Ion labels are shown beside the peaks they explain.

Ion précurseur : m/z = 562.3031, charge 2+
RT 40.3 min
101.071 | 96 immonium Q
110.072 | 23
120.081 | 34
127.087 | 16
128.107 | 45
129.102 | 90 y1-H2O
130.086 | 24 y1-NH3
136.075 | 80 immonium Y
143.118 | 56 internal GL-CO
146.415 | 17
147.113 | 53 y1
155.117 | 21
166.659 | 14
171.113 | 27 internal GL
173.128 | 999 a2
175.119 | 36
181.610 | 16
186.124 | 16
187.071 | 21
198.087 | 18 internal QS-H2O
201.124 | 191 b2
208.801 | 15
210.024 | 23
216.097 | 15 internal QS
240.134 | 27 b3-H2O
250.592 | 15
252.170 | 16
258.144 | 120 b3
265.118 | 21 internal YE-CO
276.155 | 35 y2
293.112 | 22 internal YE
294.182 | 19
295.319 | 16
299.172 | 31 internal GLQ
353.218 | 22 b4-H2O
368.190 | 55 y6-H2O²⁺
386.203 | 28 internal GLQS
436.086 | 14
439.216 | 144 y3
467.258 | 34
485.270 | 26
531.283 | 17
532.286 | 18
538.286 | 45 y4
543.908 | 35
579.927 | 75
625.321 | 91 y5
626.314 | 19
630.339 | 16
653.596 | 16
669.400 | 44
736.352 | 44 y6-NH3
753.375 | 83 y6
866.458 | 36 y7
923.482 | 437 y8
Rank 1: TVGLQSVYEK - 99%
Modified residues: none
Elemental formula: C50H82N12O17
Calculated monoisotopic mass: 1122.5921 Da
Precursor error: -0.4 ppm
Backbone bonds with an ion: 8 of 9
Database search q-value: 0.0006
Neutral mass: 1122.592 Da
Order not fixed by the main ion series: T1-V2

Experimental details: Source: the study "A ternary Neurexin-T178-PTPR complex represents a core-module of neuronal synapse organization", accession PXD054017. Species in the dataset: Mus musculus and Rattus norvegicus. Digestion of the proteins employed trypsin.